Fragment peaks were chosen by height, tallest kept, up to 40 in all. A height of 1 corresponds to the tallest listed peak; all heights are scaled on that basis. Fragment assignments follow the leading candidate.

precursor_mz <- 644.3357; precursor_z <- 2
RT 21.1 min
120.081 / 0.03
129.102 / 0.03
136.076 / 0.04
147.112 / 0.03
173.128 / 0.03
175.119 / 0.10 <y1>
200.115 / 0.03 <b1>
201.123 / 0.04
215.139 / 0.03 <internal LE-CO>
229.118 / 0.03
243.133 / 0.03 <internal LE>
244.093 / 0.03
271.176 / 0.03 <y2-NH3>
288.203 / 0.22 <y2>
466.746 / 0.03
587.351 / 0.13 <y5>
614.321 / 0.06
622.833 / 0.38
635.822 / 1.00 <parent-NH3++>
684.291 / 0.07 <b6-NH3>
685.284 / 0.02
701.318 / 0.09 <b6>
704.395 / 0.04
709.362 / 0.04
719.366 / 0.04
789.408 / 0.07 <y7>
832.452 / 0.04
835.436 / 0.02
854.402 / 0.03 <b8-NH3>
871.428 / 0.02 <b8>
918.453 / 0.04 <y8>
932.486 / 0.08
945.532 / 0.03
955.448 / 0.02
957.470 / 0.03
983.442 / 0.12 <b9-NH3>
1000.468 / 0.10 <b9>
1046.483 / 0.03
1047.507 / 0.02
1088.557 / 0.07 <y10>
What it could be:
1) (carb)-RGLESDVAELR, 0.99
Modified residues: carbamylation on the N-terminus | Elemental formula: C52H90N18O20 | Error: -0.8 ppm | Bonds covered: 7 of 10 | Order not shown by the fragments: G2-L3, S5-D6, V7-A8

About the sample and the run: Sampled organism(s): Homo sapiens. Sample details: run type: fraction series; strain: HEK293; material: cells; fraction: 05. Cleaved with trypsin. Spectra were acquired by HCD fragmentation.